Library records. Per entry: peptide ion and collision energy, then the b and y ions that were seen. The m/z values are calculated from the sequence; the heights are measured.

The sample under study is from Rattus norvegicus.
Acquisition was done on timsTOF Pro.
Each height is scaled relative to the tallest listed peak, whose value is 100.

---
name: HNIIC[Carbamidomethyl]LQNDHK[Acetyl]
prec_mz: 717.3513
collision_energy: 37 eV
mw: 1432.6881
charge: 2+
peakList:
  252.1091: 90.4  # b2
  326.1823: 93.1  # y2
  365.1932: 64.4  # b3
  441.2092: 21.7  # y3
  478.2773: 83.5  # b4
  555.2521: 60.9  # y4
  638.3079: 10.4  # b5
  683.3107: 43.5  # y5
  751.3920: 44.3  # b6
  796.3948: 41.7  # y6
  879.4506: 55.7  # b7
  956.4254: 100.0  # y7
  1069.5095: 50.4  # y8
  1108.5204: 28.7  # b9
  1182.5936: 75.6  # y9
  1245.5793: 19.1  # b10
  1296.6365: 23.5  # y10

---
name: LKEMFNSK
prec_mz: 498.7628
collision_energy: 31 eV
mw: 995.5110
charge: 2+
peakList:
  234.1448: 60.8  # y2
  348.1877: 65.6  # y3
  371.2289: 64.8  # b3
  495.2562: 65.6  # y4
  626.2966: 45.6  # y5
  755.3392: 100.0  # y6
  763.3807: 40.0  # b6
  883.4342: 8.0  # y7

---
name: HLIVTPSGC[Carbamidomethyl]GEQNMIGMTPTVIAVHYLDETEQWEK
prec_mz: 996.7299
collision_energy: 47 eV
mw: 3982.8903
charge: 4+
peakList:
  251.1503: 50.4  # b2
  364.2343: 82.7  # b3
  374.7213: 100.0  # b7^2
  462.2347: 62.2  # y3
  463.3027: 80.3  # b4
  564.3504: 55.9  # b5
  576.2793: 59.0  # b11^2
  590.2933: 26.0  # y4
  719.3359: 15.0  # y5
  748.4352: 7.1  # b7
  805.4567: 80.3  # b8
  820.3835: 52.7  # y6
  949.4261: 35.4  # y7
  965.4873: 48.0  # b9
  1022.5088: 8.7  # b10
  1029.5126: 69.3  # y17^2
  1080.0364: 52.7  # y18^2
  1145.5566: 42.5  # y19^2
  1151.5514: 41.7  # b11
  1174.0674: 93.7  # y20^2
  1230.6094: 96.8  # y21^2
  1296.1296: 23.6  # y22^2
  1353.1511: 7.1  # y23^2

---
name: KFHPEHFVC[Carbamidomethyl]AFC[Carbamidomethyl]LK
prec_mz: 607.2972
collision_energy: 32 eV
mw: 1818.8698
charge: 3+
peakList:
  260.1969: 33.5  # y2
  276.1707: 79.2  # b2
  388.6956: 57.7  # b6^2
  399.6855: 82.6  # y6^2
  413.2296: 49.0  # b3
  420.2275: 20.8  # y3
  462.2298: 30.9  # b7^2
  511.7640: 72.5  # b8^2
  567.2960: 86.6  # y4
  591.2833: 52.3  # y9^2
  591.7793: 50.3  # b9^2
  627.2979: 93.3  # b10^2
  638.3331: 59.7  # y5
  639.3250: 28.9  # b5
  655.8046: 79.2  # y10^2
  704.3311: 47.7  # y11^2
  772.8605: 81.9  # y12^2
  776.3839: 31.5  # b6
  780.8474: 36.2  # b12^2
  798.3637: 100.0  # y6
  837.3894: 51.7  # b13^2
  846.3947: 32.9  # y13^2
  897.4321: 73.1  # y7
  923.4523: 29.5  # b7
  1181.5594: 50.3  # y9
  1182.5513: 42.9  # b9
  1407.6548: 17.4  # y11

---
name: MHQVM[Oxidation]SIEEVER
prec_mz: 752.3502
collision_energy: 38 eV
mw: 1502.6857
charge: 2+
peakList:
  269.1067: 100.0  # b2
  397.1653: 95.9  # b3
  403.2299: 62.3  # y3
  496.2337: 45.9  # b4
  661.3151: 42.8  # y5
  730.3011: 88.8  # b6
  861.4312: 59.2  # y7
  1008.4666: 41.8  # y8
  1107.5350: 39.8  # y9
  1200.5388: 73.5  # b10
  1329.5813: 40.8  # b11

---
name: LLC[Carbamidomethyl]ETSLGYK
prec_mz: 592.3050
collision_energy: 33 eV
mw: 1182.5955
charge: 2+
peakList:
  227.1754: 73.6  # b2
  367.1976: 46.6  # y3
  387.2061: 19.7  # b3
  480.2816: 29.2  # y4
  567.3137: 27.0  # y5
  617.2963: 47.2  # b5
  668.3614: 34.8  # y6
  797.4039: 53.4  # y7
  957.4346: 100.0  # y8
  1070.5187: 30.3  # y9

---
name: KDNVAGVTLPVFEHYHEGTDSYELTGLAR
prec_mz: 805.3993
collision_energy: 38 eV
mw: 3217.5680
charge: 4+
peakList:
  246.1561: 43.4  # y2
  380.2216: 48.3  # y7^2
  393.2112: 49.4  # b8^2
  416.2616: 53.9  # y4
  449.7533: 34.6  # b9^2
  457.2405: 34.6  # b4
  461.7533: 35.2  # y8^2
  498.2797: 27.5  # b10^2
  517.3093: 81.9  # y5
  528.2776: 23.6  # b5
  585.2991: 36.8  # b6
  621.3481: 19.2  # b12^2
  630.3933: 59.9  # y6
  641.8173: 33.0  # y12^2
  684.3675: 11.0  # b7
  685.8694: 24.7  # b13^2
  754.3988: 32.4  # b14^2
  759.4359: 100.0  # y7
  785.4152: 26.9  # b8
  898.4993: 56.1  # b9
  904.4600: 23.1  # b16^2
  922.4993: 20.3  # y8
  968.9813: 24.7  # b17^2
  1009.5313: 13.7  # y9
  1062.9847: 37.9  # y18^2
  1112.5189: 37.9  # y19^2
  1161.0453: 32.4  # y20^2
  1217.5873: 27.5  # y21^2
  1241.6888: 21.4  # b12
  1282.6273: 25.8  # y12
  1295.0983: 17.6  # b23^2
  1370.7314: 5.5  # b13

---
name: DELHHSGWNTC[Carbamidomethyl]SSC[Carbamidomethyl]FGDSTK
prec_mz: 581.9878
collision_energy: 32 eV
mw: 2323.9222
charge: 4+
peakList:
  335.1925: 20.1  # y3
  358.1609: 25.1  # b3
  407.6736: 27.1  # y7^2
  481.7094: 41.5  # b8^2
  495.2198: 45.3  # b4
  507.2409: 100.0  # y5
  538.7308: 61.6  # b9^2
  632.2787: 30.2  # b5
  654.3093: 98.1  # y6
  669.2700: 32.7  # b11^2
  712.7860: 49.7  # b12^2
  719.3107: 52.8  # b6
  776.3322: 28.3  # b7
  814.3400: 29.6  # y7
  901.3720: 23.9  # y8
  962.4115: 54.7  # b8
  988.4041: 15.1  # y9
  1177.5021: 37.1  # b10

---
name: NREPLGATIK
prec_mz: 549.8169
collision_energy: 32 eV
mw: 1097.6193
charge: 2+
peakList:
  260.1969: 61.1  # y2
  361.2445: 61.9  # y3
  400.1939: 43.7  # b3
  432.2816: 50.0  # y4
  489.3031: 46.8  # y5
  610.3307: 47.6  # b5
  667.3522: 54.0  # b6
  699.4399: 8.7  # y7
  738.3893: 61.1  # b7
  828.4825: 100.0  # y8
  839.4370: 55.6  # b8
  952.5211: 23.0  # b9

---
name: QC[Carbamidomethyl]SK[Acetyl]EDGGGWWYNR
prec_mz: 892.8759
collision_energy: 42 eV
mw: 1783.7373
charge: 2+
peakList:
  289.0965: 44.4  # b2
  289.1619: 48.1  # y2
  376.1285: 39.4  # b3
  452.2252: 100.0  # y3
  546.2341: 24.4  # b4
  638.3045: 54.4  # y4
  675.2767: 44.4  # b5
  790.3036: 40.6  # b6
  824.3839: 25.6  # y5
  847.3251: 6.2  # b7
  881.4053: 47.5  # y6
  904.3465: 15.0  # b8
  938.4268: 16.9  # y7
  961.3680: 25.6  # b9
  995.4482: 40.0  # y8
  1110.4752: 56.2  # y9
  1147.4473: 24.4  # b10
  1239.5178: 18.1  # y10
  1409.6233: 13.1  # y11
  1496.6553: 16.2  # y12